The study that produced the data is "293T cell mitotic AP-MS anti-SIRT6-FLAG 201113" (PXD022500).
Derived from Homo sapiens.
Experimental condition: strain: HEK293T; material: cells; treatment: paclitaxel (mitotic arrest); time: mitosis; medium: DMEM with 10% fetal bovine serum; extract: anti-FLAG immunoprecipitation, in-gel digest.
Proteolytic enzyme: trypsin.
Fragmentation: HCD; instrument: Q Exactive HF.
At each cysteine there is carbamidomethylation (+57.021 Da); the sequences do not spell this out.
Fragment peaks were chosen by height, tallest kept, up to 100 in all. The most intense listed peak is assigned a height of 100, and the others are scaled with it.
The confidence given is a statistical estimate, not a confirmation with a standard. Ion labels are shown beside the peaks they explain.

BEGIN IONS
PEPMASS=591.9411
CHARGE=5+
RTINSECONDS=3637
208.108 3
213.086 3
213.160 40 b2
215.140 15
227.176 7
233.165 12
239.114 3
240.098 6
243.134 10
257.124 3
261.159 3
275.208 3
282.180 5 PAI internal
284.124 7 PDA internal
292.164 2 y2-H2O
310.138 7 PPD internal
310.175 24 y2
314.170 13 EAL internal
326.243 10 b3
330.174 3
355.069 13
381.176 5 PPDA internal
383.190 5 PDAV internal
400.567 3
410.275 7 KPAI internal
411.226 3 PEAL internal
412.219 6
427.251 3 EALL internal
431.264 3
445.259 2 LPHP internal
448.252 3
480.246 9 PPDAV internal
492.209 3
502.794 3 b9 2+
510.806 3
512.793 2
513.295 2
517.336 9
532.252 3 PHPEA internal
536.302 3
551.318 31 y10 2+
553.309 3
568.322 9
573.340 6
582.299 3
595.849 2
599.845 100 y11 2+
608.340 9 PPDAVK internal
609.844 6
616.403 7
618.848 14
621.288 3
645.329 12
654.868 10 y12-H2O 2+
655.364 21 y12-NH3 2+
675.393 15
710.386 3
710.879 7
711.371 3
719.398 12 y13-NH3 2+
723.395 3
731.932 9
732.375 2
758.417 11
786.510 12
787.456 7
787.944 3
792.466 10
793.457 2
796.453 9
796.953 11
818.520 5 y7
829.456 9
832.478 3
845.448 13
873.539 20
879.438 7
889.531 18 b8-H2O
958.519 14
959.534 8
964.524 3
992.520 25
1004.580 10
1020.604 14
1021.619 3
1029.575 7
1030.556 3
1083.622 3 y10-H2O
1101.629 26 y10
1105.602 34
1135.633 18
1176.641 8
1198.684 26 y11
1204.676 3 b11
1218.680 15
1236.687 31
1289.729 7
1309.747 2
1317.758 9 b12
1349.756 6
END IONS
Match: VLLFSLPHPEALLAQQPPDAVKPAIYK
Certainty: fairly confident, 90%
Mods: none | Formula: C141H223N33O36 | Calculated mass: 2954.6634 Da | Precursor mass error: +1.9 ppm | Explained intensity: 43% | Cleavages seen: 9 of 26 | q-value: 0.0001 | Species: Homo sapiens | Neutral mass: 2954.669 Da